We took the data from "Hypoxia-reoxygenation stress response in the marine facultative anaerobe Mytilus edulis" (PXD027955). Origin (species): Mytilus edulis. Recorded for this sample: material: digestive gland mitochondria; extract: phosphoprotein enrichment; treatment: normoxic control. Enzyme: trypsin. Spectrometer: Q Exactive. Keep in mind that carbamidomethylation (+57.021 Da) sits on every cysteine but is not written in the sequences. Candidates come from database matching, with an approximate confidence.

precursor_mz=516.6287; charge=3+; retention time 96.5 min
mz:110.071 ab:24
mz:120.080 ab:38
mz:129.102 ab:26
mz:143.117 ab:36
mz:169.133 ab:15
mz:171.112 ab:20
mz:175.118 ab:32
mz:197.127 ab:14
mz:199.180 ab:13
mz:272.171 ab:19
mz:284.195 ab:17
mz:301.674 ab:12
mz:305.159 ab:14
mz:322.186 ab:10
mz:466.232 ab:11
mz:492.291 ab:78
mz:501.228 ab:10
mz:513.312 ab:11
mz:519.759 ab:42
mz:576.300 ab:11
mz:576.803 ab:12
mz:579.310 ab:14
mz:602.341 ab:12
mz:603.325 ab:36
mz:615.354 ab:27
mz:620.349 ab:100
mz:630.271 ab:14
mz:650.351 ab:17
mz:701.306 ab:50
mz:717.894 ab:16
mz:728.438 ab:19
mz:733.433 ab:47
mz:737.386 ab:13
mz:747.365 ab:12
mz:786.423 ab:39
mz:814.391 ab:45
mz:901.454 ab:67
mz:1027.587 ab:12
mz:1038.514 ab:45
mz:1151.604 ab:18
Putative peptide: LGLLLHDCLQIPR - 0.99
Molecular formula: C69H118N20O18S
Calculated monoisotopic mass: 1546.8654 Da
Mass error: -0.7 ppm
Matched intensity: 38%
Bond coverage: 10 of 12
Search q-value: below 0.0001
Protein: Dystrophin, isoforms A/C/F/G/H,Dystrophin-related protein 2,Utrophin,Dystrophin,Dystrophin, isoform E,Dystrophin, isoform B,Dystrophin, isoform D (MEDL_12106, A0A8S3QP07)
Position in protein: 477-489
Observed mass: 1546.864 Da
Peak assignments:
mz:110.071 ab:24 <immonium H>
mz:120.080 ab:38 <unknown>
mz:129.102 ab:26 <unknown>
mz:143.117 ab:36 <a(2)>
mz:169.133 ab:15 <unknown>
mz:171.112 ab:20 <b(2)>
mz:175.118 ab:32 <y(1)>
mz:197.127 ab:14 <unknown>
mz:199.180 ab:13 <unknown>
mz:272.171 ab:19 <y(2)>
mz:284.195 ab:17 <b(3)>
mz:301.674 ab:12 <unknown>
mz:305.159 ab:14 <unknown>
mz:322.186 ab:10 <unknown>
mz:466.232 ab:11 <unknown>
mz:492.291 ab:78 <unknown>
mz:501.228 ab:10 <unknown>
mz:513.312 ab:11 <y(4)>
mz:519.759 ab:42 <y(8)^2+>
mz:576.300 ab:11 <y(9)^2+>
mz:576.803 ab:12 <y(9)^2+ 13C>
mz:579.310 ab:14 <unknown>
mz:602.341 ab:12 <unknown>
mz:603.325 ab:36 <unknown>
mz:615.354 ab:27 <unknown>
mz:620.349 ab:100 <unknown>
mz:630.271 ab:14 <unknown>
mz:650.351 ab:17 <unknown>
mz:701.306 ab:50 <unknown>
mz:717.894 ab:16 <y(12)^2+>
mz:728.438 ab:19 <unknown>
mz:733.433 ab:47 <unknown>
mz:737.386 ab:13 <unknown>
mz:747.365 ab:12 <unknown>
mz:786.423 ab:39 <y(6)>
mz:814.391 ab:45 <unknown>
mz:901.454 ab:67 <y(7)>
mz:1027.587 ab:12 <unknown>
mz:1038.514 ab:45 <y(8)>
mz:1151.604 ab:18 <y(9)>
Probable second peptide in the scan: KQEDEAIIQGLFR, charge 3, m/z 516.28; its peaks: y(2) 322.19, y(4) 492.29, b(4) 501.23, y(5) 620.35, b(5) 630.27, b(6) 701.31, y(6) 733.43, b(7) 814.39